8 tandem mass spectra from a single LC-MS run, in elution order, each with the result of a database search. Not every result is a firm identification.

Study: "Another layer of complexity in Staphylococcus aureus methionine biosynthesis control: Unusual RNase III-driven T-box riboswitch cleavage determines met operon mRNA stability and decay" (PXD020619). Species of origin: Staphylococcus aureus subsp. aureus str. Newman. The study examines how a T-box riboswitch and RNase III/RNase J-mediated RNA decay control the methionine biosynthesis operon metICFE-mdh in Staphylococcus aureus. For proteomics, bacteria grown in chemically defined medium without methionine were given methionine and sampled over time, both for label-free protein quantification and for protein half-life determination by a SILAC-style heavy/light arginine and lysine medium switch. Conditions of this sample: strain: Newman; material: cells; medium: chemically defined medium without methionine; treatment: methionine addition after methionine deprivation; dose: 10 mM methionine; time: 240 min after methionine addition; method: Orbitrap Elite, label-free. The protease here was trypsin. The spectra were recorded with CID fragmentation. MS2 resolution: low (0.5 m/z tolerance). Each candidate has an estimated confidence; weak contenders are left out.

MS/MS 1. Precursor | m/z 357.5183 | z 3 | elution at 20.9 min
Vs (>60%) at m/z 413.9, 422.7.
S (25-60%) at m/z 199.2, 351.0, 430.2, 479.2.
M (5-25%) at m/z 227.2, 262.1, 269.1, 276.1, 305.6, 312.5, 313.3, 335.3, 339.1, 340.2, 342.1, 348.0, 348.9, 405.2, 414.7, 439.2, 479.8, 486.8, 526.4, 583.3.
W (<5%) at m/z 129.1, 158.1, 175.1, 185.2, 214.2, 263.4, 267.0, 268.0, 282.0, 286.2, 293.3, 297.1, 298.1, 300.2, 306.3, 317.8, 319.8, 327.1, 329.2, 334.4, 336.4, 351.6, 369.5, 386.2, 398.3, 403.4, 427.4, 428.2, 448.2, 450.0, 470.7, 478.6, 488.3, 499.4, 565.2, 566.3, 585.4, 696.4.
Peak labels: 175.1 = y1 +R, 262.1 = y2 +S, 448.2 = y4 +AN(deam), 585.4 = y5 +H, 422.7 = y7++ +QM, 479.2 = y8++ +L, 227.2 = b2 +LL, 430.2 = y4-H2O, 413.9 = y7-H2O++, 199.2 = a2
Putative peptide: LLQMHAN(deam)SR - 90%
Backbone bonds with an ion: 6 of 8; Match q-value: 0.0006; Stretches of unproven order: Q3-M4, A6-N7

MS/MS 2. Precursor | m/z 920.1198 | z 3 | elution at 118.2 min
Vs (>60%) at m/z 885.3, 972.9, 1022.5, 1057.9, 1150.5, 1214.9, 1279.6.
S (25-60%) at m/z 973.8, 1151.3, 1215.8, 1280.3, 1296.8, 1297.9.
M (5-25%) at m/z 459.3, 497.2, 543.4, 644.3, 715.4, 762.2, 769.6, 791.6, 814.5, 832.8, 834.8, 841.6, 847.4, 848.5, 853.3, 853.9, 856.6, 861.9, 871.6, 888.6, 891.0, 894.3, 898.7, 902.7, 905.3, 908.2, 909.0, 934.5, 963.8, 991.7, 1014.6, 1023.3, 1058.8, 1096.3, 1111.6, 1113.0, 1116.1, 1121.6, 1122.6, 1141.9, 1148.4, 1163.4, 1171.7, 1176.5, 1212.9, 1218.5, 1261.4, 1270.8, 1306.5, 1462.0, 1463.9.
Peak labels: 834.8 = y16++, 972.9 = y18++ +EF, 1057.9 = y20++ +AV, 1214.9 = y23++ +EGQ, 1279.6 = y24++ +E, 459.3 = b4, 644.3 = b6 +GQ, 715.4 = b7 +A, 814.5 = b8 +V, 1297.9 = b25-H2O++, 1022.5 = y19++ or y10-H2O, 1150.5 = y22++ or b22++
Putative peptide: SLEEGQAVEFEVVEGDRGPQAAN(deam)VVK - 50%; SLEEGQAVEFEVVEGDRGPQ(deam)AANVVK - 35%
The peaks do not settle the modification site.

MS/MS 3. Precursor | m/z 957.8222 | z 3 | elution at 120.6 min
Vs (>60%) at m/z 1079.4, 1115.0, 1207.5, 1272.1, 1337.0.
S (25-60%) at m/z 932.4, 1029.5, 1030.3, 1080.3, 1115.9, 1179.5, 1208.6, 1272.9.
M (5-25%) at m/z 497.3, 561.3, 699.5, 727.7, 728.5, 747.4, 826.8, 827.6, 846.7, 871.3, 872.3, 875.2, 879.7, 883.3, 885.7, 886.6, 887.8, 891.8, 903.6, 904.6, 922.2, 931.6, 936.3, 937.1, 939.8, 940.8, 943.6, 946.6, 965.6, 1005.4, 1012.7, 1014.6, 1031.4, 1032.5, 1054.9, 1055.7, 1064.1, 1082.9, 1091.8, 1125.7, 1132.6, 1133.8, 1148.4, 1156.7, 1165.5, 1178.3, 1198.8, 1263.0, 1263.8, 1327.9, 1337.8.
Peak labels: 940.8 = y9, 826.8 = y16++, 891.8 = y17++ +E, 1029.5 = y19++ +EF, 1272.1 = y24++, 943.6 = b9, 1079.4 = y20++ or b20++, 1115.0 = y21++ or b21++, 1207.5 = b23++ or y23++
Putative peptide: SLEEGQAVEFEVVEGDRGPQAAN(deam)VVKL - 35%; SLEEGQAVEFEVVEGDRGPQ(deam)AANVVKL - 15%
The peaks do not settle the modification site.

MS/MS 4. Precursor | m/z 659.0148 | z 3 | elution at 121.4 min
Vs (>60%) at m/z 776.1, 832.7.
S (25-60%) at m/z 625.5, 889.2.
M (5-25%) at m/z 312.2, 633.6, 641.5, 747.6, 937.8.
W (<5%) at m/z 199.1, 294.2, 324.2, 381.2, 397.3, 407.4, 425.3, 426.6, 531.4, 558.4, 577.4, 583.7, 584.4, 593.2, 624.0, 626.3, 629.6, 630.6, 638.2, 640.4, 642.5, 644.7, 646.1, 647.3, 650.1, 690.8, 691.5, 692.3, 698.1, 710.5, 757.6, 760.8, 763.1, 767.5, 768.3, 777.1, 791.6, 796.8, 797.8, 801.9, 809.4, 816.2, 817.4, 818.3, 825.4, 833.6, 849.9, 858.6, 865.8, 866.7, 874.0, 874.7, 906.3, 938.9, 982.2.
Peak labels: 633.6 = y9++, 690.8 = y10++ +D, 747.6 = y11++ +L, 776.1 = y12++ +G, 832.7 = y13++ +L, 889.2 = y14++ +I, 625.5 = y15+++ +P, 312.2 = b3 +TPI, 425.3 = b4 +L, 710.5 = b7 +GLD, 858.6 = b14++
Putative peptide: TPILGLDVWEH(cam)AYYLK - 60%; TPILGLDVWE(cam)HAYYLK - 10%
The peaks do not settle the modification site.

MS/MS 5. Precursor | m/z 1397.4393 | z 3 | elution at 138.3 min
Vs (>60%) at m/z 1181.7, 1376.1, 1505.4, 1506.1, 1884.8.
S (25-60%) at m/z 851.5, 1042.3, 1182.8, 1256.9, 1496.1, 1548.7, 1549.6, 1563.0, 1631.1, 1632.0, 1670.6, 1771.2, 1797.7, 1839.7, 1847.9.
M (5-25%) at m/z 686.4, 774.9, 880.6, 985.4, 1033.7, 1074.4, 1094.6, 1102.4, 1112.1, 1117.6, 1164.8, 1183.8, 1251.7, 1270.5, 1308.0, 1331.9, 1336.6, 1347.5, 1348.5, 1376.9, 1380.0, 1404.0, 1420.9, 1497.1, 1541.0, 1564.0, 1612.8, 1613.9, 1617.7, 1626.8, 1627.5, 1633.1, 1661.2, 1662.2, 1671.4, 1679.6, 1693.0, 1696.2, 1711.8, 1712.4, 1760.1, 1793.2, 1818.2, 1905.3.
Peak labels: 851.5 = y7, 1094.6 = y9 +KD, 1760.1 = y15, 1505.4 = y27++, 1563.0 = y28++ +D, 1042.3 = y28+++, 1626.8 = y29++ +K, 1711.8 = y31++ +GL, 1797.7 = y33++ +GN, 1847.9 = y34++ +T, 1308.0 = y36+++ +IL, 1181.7 = b12, 1548.7 = b30++, 1612.8 = b31++ +K, 1670.6 = b32++ +D, 1884.8 = b36++, 1613.9 = y14-H2O, 1818.2 = b35-H2O++, 1256.9 = y22++ or b36+++, 1182.8 = b12 isotope
Putative peptide: VVAILTGNGLKDPDTAISLLDNPIKPLPN(deam)DKDSIIDYIK - 50%; VVAILTGNGLKDPDTAISLLDN(deam)PIKPLPNDKDSIIDYIK - 15%
The peaks do not settle the modification site.

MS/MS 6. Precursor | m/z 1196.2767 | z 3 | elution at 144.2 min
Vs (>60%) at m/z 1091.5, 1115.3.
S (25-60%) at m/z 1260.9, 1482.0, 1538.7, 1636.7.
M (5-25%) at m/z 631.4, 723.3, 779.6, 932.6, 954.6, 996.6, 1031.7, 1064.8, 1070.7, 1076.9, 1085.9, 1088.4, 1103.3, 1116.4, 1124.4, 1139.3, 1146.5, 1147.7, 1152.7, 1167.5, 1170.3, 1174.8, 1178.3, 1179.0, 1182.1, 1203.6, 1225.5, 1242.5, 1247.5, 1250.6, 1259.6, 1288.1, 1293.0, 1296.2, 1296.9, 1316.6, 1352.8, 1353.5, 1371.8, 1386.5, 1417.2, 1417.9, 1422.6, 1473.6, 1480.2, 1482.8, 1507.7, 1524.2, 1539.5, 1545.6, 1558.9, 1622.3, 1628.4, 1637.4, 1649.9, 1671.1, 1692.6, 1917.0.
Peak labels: 932.6 = y9, 1031.7 = y10 +V, 1146.5 = y11 +D, 1259.6 = y12 +L, 723.3 = y13++ +K(cam), 779.6 = y14++ +L, 1671.1 = y15 +I, 1167.5 = y21++, 1225.5 = y22++ +D, 1260.9 = y23++ +A, 1296.2 = y24++ +A, 1352.8 = y25++ +L, 1417.2 = y26++ +E, 1482.0 = y27++ +E, 1538.7 = y28++ +L, 1636.7 = y30++ +PV, 1091.5 = y30+++, 1115.3 = y31+++ +A, 1152.7 = y32+++ +I, 996.6 = b9, 1917.0 = b18, 1507.7 = b27++, 1649.9 = b30++ +PST, 1147.7 = y11 isotope
Putative peptide: MIAPVLEELAADYEGKADILK(cam)LDVDENPSTAAK - 40%; MIAPVLEELAADYEGKADILKLD(cam)VDENPSTAAK - 10%
The peaks do not settle the modification site.

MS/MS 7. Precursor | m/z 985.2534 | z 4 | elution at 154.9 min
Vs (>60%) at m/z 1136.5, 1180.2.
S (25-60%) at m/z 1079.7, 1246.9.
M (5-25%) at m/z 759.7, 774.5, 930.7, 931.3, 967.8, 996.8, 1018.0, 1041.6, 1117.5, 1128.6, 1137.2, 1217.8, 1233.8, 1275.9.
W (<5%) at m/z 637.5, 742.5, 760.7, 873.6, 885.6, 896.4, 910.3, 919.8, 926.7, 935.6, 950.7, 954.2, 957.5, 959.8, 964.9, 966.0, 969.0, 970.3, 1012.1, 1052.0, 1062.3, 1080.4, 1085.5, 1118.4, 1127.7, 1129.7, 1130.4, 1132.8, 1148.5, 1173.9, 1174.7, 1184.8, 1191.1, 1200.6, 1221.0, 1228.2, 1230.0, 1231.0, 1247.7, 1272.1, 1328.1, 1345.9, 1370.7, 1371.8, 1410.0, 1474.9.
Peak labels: 759.7 = y14++, 1079.7 = b21-H2O++
Putative peptide: LSSIMGLNATFIFTHDSIAVGEDGPTHEPIEQLAGLR at M+1 - 75%

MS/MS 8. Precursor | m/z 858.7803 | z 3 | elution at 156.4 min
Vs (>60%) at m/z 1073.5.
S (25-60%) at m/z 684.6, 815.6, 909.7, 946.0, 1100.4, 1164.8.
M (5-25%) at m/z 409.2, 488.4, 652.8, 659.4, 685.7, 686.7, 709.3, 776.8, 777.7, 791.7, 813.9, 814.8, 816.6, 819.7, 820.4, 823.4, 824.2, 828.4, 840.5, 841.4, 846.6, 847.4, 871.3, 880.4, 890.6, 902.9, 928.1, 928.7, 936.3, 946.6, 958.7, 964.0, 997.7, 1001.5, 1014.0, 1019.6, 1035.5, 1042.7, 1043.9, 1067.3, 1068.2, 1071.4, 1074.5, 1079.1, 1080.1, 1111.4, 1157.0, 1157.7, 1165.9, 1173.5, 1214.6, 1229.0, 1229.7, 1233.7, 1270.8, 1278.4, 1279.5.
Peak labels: 488.4 = y4, 684.6 = y6 +PV, 815.6 = y7 +M, 928.7 = y8 +I, 1042.7 = y9 +N, 1157.7 = y10 +N(deam), 1270.8 = y11 +I, 1080.1 = y19++, 828.4 = b8, 1233.7 = b11 +FEE, 652.8 = b12++ +A, 709.3 = b13++ +I, 824.2 = b15++ +N(deam)N, 880.4 = b16++ +I, 946.0 = b17++ +M, 1100.4 = b20++ +PVL, 1164.8 = b21++ +E, 1214.6 = b22++ +V, 791.7 = y14-H2O++, 685.7 = y6 isotope, 816.6 = y7 isotope
Putative peptide: SGRDALEVFEEAIN(deam)NIMPVLEVK - 90%; SGRDALEVFEEAINN(deam)IMPVLEVK - 10%
The peaks do not settle the modification site.
Backbone bonds with an ion: 13 of 22; Stretches of unproven order: S1-D4, A5-V8, F9-E11, P18-V19